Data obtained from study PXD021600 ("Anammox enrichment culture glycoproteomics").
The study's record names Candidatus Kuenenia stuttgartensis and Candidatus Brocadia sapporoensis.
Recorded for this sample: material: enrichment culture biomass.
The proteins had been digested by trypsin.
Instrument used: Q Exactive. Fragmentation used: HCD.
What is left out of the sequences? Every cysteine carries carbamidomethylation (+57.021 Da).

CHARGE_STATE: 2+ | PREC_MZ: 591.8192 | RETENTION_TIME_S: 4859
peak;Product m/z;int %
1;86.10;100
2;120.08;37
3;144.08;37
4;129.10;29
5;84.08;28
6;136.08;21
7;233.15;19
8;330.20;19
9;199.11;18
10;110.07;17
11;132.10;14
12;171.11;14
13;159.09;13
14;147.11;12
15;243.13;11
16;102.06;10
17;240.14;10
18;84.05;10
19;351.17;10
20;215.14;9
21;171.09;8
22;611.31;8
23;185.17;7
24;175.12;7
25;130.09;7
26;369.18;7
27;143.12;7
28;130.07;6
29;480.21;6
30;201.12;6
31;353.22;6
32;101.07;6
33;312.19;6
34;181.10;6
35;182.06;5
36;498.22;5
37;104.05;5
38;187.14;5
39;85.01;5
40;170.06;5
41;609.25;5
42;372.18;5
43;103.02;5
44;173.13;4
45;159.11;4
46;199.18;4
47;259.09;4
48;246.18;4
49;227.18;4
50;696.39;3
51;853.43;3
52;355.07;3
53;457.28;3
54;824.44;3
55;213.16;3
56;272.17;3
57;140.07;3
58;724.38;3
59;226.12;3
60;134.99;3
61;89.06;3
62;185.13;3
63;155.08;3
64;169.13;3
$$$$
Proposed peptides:
- [Gln->pyro-Glu]-QKEELLEPTL: near certain
PTMs: cyclisation to pyroglutamate on the N-terminus
Formula: C53H87N11O19
Calculated mass: 1181.6180 Da
Share of listed intensity explained: 43%
Cleavages seen: 7 of 9
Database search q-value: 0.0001
Protein match: DNA-directed RNA polymerase subunit beta' (rpoC, Q1Q127)
Taxon: Kuenenia stuttgartiensis
Neutral mass: 1181.624 Da
Stretches of unproven order: Q1-K2, L6-E7
Explained peaks: 84.05: a(1); 84.08: imm K-17; 86.10: imm L/I; 101.07: imm Q; 102.06: imm E; 132.10: y(1); 215.14: y(2)-18; 233.15: y(2); 240.14: b(2); 312.19: y(3)-18; 330.20: y(3); 351.17: b(3)-18; 369.18: b(3); 372.18: int. EEL; 480.21: b(4)-18; 498.22: b(4); 611.31: b(5); 853.43: b(7)